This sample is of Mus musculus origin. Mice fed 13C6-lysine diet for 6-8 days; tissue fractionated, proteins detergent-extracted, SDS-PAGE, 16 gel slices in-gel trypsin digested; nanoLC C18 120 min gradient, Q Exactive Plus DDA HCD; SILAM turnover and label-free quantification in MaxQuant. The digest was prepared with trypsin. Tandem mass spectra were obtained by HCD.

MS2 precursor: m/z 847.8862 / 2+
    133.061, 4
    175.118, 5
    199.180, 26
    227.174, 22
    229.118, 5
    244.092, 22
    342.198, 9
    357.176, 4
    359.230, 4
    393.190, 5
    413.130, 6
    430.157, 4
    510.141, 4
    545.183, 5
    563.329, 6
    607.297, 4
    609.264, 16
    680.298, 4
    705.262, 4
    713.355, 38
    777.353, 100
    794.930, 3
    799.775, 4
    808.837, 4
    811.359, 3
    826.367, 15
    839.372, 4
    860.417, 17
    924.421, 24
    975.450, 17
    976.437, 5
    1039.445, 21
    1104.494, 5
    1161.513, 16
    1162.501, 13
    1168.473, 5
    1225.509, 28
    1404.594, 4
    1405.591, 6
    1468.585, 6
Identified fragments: {"y7": 777.353, "y7-CH4SO": 713.355, "y11": 1225.509, "a2": 199.180, "y8": 924.421, "internal-DQ": 244.092, "b2": 227.174, "y9": 1039.445, "y9-CH4SO": 975.450, "y8-CH4SO": 860.417, "y11-CH4SO": 1161.513, "y5": 609.264, "b3": 342.198, "y13-CH4SO isotope": 1405.591, "y13": 1468.585, "y1": 175.118, "y3": 393.190, "internal-LD": 229.118, "y10-CH4SO": 1104.494, "internal-LDQ": 357.176, "internal-DQGE": 430.157, "precursor-NH3²⁺": 839.372, "y6": 680.298, "y13-CH4SO": 1404.594}
First choice: ILDQGEDFPASEM(+15.99)AR
Confidence: confident
Monoisotopic mass: 1693.7618 Da | Matched intensity: 82% | Cleavages seen: 10 of 14 | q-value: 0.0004 | Measured neutral mass: 1693.758 Da | Stretches of unproven order: G5-E6, S11-E12, M13-A14